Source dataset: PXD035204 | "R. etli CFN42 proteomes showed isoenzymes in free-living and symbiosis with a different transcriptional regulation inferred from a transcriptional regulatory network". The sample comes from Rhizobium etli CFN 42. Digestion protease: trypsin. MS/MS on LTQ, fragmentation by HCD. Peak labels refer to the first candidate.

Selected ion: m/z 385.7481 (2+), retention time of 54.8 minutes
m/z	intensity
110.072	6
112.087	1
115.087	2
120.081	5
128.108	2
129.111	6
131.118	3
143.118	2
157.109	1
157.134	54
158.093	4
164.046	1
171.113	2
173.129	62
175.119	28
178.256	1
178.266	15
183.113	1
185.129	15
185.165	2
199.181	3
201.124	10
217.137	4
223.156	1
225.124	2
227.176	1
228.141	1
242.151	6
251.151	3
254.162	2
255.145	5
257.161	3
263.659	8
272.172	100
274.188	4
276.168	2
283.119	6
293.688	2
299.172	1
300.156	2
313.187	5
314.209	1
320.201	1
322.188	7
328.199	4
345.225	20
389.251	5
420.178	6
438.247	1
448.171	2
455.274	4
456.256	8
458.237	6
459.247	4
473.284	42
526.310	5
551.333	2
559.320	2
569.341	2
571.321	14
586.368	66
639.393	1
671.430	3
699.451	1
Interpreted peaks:
y5	586.368
a2	157.134
y4	473.284
y1	175.119
y3	345.225
b2	185.129
y4-NH3	456.256
int. IQ	242.151
int. IQA	313.187
y4-H2O	455.274
y1-NH3	158.093
y2	274.188
y3-NH3	328.199
int. II-CO	199.181
y2-NH3	257.161
y5++	293.688
y5-NH3	569.341
int. AV-CO	143.118
int. AV	171.113
y6	699.451
imm. R-NH3	112.087
y1-H2O	157.109
int. II	227.176
int. QAV	299.172
Best match: AIIQAVR (99%)
Elemental formula: C34H63N11O9 | Bond coverage: 6 of 6 | Species: Rhizobium etli | Residues whose order the peaks leave open: none